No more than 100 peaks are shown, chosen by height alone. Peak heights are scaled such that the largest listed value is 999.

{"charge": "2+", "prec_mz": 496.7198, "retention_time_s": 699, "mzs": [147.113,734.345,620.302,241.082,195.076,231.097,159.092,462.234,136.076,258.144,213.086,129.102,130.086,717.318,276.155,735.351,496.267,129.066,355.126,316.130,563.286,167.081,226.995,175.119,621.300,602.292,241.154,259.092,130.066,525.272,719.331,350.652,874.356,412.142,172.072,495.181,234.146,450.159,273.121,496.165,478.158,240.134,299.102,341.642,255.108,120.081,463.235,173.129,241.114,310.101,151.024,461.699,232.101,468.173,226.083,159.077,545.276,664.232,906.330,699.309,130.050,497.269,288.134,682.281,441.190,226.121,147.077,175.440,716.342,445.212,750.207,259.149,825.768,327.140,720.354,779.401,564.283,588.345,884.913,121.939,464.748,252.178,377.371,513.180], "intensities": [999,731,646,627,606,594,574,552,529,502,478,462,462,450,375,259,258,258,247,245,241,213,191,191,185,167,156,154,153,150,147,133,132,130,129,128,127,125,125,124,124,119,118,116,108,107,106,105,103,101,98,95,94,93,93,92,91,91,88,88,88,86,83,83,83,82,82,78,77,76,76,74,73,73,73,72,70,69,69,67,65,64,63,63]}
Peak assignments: y1-H2O at 129.102, y1-NH3 at 130.086, y1 at 147.113, int(GT) at 159.077, imm(W) at 159.092, int(NG) at 172.072, a2 at 231.097, a2 isotope at 232.101, b2-H2O at 241.082, int(NGT-H2O) at 255.108, y2-H2O at 258.144, b2 at 259.092, y2-H2O isotope at 259.149, int(NGT) at 273.121, y2 at 276.155, int(TW) at 288.134, int(WE) at 316.130, b3-H2O at 355.126, b4-H2O at 412.142, y3-NH3 at 445.212, y3 at 462.234, y3 isotope at 463.235, y4-H2O at 545.276, y4 at 563.286, y5-H2O at 602.292, y5 at 620.302, y5 isotope at 621.300, y6-H2O at 716.342, y6-NH3 at 717.318, y6 at 734.345, y6 isotope at 735.351
Leading candidate: EENGTWEK, probability 0.99
Share of listed intensity explained: 58%
Species: Homo sapiens

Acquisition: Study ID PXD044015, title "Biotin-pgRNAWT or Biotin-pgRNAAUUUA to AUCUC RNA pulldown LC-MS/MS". The sample was sourced from Homo sapiens. Sample conditions: material: cell lysate; extract: RNA pulldown eluate (biotinylated pgRNA bait). Proteins were subjected to digestion with trypsin. The instrument in this experiment was Orbitrap Exploris 480; ions were fragmented by HCD.